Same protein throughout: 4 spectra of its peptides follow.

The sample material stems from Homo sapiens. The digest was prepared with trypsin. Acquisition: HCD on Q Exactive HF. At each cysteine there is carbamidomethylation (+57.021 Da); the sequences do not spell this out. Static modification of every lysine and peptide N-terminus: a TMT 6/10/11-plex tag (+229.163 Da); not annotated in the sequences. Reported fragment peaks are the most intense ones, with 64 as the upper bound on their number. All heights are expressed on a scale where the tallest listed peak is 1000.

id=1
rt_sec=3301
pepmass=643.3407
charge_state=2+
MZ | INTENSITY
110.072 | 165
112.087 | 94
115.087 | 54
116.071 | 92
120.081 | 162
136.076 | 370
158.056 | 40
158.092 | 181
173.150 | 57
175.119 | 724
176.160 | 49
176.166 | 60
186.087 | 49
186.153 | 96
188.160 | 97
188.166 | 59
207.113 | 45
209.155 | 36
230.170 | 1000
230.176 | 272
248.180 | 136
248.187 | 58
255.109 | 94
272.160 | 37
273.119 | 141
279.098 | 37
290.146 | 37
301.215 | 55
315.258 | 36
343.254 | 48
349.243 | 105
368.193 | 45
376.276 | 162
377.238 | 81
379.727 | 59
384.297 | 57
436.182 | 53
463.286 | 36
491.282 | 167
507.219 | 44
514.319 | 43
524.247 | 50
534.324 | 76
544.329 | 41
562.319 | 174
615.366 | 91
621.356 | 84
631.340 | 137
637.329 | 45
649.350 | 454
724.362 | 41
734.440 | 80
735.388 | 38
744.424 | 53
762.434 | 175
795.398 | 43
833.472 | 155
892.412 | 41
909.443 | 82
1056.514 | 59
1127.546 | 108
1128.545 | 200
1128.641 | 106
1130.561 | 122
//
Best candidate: FNASIAYDR, probability 0.99
Marked peaks: cleaved tag = 230.170; y1 = 175.119; b4 = 649.350; Y immonium = 136.076; y1-NH3 = 158.092; b5 = 762.434; b3 = 562.319; b2 = 491.282; F immonium = 120.081; b6 = 833.472; y2-NH3 = 273.119; b4-H2O = 631.340; a1 = 349.243; R-NH3 immonium = 112.087; a4 = 621.356; y8 = 909.443; b1 = 377.238; a5 = 734.440; a3 = 534.324; y3-NH3 = 436.182; b5-H2O = 744.424; y4 = 524.247; internal-NA = 186.087; y5 = 637.329; y4-NH3 = 507.219; y7 = 795.398; y6 = 724.362; y8-NH3 = 892.412; y2 = 290.146; internal-YD = 279.098; internal-ASI = 272.160; a2 = 463.286

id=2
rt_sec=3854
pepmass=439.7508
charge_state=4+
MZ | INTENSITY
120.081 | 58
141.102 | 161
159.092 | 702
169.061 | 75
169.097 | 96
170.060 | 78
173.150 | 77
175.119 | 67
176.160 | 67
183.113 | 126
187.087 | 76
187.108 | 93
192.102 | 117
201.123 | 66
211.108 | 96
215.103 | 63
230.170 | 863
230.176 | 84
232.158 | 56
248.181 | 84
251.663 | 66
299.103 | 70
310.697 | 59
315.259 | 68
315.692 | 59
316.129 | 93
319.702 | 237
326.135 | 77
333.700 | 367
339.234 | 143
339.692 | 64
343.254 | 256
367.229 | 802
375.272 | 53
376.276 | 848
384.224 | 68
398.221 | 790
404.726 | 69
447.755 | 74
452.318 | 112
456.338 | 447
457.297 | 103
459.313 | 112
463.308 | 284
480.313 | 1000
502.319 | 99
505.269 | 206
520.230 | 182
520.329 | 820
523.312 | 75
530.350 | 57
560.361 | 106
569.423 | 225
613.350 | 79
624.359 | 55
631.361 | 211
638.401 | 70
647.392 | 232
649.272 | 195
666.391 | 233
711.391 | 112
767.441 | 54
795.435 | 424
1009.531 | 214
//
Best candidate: HLWEVDVQGSK, probability 0.99
Marked peaks: b2 = 480.313; cleaved tag = 230.170; y1 = 376.276; y3 = 520.329; b1 = 367.229; b4++ = 398.221; W immonium = 159.092; b4 = 795.435; b3++ = 333.700; y2 = 463.308; b3 = 666.391; b6 = 1009.531; y4-NH3 = 631.361; b6++ = 505.269; a1 = 339.234; a2 = 452.318; y3-H2O = 502.319; internal-VD-CO = 187.108; internal-WE = 316.129; b5++ = 447.755; a3 = 638.401; y3-H2O++ = 251.663; internal-VD = 215.103; y4-H2O++ = 315.692; y2++ = 232.158; a4 = 767.441

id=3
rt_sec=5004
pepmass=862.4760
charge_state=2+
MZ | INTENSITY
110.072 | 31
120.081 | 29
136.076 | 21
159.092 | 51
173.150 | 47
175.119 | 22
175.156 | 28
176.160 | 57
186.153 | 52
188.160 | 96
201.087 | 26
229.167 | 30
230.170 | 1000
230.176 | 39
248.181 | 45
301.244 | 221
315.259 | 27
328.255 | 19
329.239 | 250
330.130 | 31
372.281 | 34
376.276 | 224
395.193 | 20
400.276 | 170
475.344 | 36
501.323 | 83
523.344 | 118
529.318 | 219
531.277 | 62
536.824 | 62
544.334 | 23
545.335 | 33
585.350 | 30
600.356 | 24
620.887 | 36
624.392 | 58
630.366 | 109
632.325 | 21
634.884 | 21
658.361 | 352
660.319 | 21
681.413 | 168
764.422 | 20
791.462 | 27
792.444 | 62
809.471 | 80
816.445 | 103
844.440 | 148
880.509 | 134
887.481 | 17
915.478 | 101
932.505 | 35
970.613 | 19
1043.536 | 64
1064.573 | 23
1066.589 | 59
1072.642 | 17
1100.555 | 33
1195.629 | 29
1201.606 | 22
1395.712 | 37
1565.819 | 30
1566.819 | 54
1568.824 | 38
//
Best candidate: VAEEWAQGTFK, probability 0.99
Marked peaks: cleaved tag = 230.170; b4 = 658.361; b1 = 329.239; y1 = 376.276; a1 = 301.244; b3 = 529.318; b2 = 400.276; y4 = 681.413; b5 = 844.440; y6 = 880.509; y2 = 523.344; a4 = 630.366; a5 = 816.445; b6 = 915.478; a3 = 501.323; y5 = 809.471; b7 = 1043.536; y5-NH3 = 792.444; y7 = 1066.589; y3 = 624.392; W immonium = 159.092; y10 = 1395.712; a2 = 372.281; b8 = 1100.555; internal-AEE = 330.130; y8 = 1195.629; F immonium = 120.081; y5-H2O = 791.462; internal-AE = 201.087; b9 = 1201.606; a6 = 887.481

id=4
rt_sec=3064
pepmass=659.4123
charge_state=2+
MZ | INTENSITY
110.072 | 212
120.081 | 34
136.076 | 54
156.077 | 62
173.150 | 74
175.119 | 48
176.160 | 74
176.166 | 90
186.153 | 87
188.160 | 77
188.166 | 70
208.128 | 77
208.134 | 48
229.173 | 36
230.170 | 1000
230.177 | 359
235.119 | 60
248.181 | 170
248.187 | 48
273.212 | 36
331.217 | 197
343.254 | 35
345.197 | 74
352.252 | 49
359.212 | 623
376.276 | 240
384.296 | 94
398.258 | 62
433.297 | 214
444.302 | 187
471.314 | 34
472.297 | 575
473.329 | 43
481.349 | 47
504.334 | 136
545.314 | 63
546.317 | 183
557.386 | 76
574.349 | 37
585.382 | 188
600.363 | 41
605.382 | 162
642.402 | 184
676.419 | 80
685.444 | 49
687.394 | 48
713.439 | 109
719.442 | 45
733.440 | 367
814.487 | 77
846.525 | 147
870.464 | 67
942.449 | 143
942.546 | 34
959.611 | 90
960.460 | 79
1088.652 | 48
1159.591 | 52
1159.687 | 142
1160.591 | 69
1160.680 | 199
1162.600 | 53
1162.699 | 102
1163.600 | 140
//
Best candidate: ELIGATAGK, probability 0.99
Marked peaks: cleaved tag = 230.170; b1 = 359.212; b2 = 472.297; y6 = 733.440; y1 = 376.276; y2 = 433.297; a1 = 331.217; b3 = 585.382; a2 = 444.302; b4 = 642.402; y4 = 605.382; y7 = 846.525; y3 = 504.334; b5 = 713.439; y8 = 959.611; y5 = 676.419; b6 = 814.487; a3 = 557.386; a5 = 685.444; b8 = 942.546

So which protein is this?
Argininosuccinate lyase (ASL, P04424).

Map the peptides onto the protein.
FNASIAYDR (24-32), HLWEVDVQGSK (33-43), VAEEWAQGTFK (70-80), ELIGATAGK (98-106).

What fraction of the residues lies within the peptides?
A total of 40 of 464 residues (9%).